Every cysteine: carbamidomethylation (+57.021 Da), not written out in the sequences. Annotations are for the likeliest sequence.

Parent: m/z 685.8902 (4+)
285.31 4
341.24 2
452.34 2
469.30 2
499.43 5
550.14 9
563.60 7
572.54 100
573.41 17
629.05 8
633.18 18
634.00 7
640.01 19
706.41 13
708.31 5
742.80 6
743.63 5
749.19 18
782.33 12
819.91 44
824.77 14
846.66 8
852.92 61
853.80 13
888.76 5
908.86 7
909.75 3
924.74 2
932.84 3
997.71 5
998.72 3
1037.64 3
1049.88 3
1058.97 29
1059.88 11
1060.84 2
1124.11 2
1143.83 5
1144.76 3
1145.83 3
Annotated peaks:
708.31,y6
1037.64,y9
824.77,y14(2+)
550.14,y14(3+)
888.76,y15(2+)
1058.97,y19(2+)
749.19,y20(3+)
819.91,y22(3+)
285.31,b3
846.66,y23-18(3+)
469.30,a5
852.92,b16(2+) or y23(3+)
Match: GQVLVKPGSVKPHTKFEAEVYVLSK
Probability correct: 90%
Molecular formula: C127H206N32O35
Share of listed intensity explained: 41%
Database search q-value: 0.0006
Measured neutral mass: 2739.532 Da
Order not shown by the fragments: G1-V3, L4-V5, P7-V10, P12-F16, E17-E19, V20-K25

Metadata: Protein cleavage by trypsin. Acquisition was done on LTQ Orbitrap Velos. Low-resolution MS/MS; allow 0.5 m/z on fragment masses.